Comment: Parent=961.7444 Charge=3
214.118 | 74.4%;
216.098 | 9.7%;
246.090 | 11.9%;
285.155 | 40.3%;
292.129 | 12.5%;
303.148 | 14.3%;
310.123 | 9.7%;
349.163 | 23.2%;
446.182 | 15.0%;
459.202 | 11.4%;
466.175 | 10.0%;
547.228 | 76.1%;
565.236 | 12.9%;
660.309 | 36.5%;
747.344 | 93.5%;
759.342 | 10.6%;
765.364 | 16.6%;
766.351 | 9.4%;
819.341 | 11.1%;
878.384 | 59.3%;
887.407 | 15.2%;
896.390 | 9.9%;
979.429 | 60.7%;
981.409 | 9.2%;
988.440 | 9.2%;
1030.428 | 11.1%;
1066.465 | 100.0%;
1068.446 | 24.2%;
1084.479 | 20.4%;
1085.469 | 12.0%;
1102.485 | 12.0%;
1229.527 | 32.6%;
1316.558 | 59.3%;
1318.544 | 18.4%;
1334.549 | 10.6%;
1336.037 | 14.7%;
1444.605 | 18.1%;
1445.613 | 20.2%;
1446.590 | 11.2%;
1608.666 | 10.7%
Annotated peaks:
| m/z | ion |
|---|---|
| 349.163 | y2+ |
| 565.236 | y4+ |
| 765.364 | y6+ |
| 896.390 | y7+ |
| 1084.479 | y9+ |
| 1334.549 | y11+ |
| 1445.613 | y12+ |
| 1608.666 | y13+ |
| 214.118 | b2+ |
| 285.155 | b3+ |
| 459.202 | b4+ |
| 446.182 | y3-H2O+ |
| 547.228 | y4-H2O+ |
| 660.309 | y5-H2O+ |
| 747.344 | y6-H2O+ |
| 878.384 | y7-H2O+ |
| 979.429 | y8-H2O+ |
| 1066.465 | y9-H2O+ |
| 1229.527 | y10-H2O+ |
| 1316.558 | y11-H2O+ |
| 216.098 | int. TN |
| 246.090 | int. AC(pam) |
| 303.148 | int. C(pam)K |
Best match: NVAC(pam)KNGQTNC(pam)YQ(-nh3)SYSTMSITDC(pam)R
Assignment confidence: 15%
Runners-up: NVAC(pam)KNGQTN(-nh3)C(pam)YQSYSTMSITDC(pam)R (10%); NVAC(pam)KN(-nh3)GQTNC(pam)YQSYSTMSITDC(pam)R (10%); NVAC(pam)KNGQ(-nh3)TNC(pam)YQSYSTMSITDC(pam)R (5%)
Neutral mass: 2882.211 Da

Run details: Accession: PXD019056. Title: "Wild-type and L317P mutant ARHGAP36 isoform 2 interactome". The sample originates from Mus musculus. Sample conditions: strain: NIH-3T3; material: fibroblast cells; treatment: retroviral transduction of ARHGAP36-LAP; time: 24 hours after transduction; medium: DMEM with 10% calf serum; extract: LAP tandem affinity purification (anti-GFP and S-protein beads), on-bead digest. Protease used: trypsin.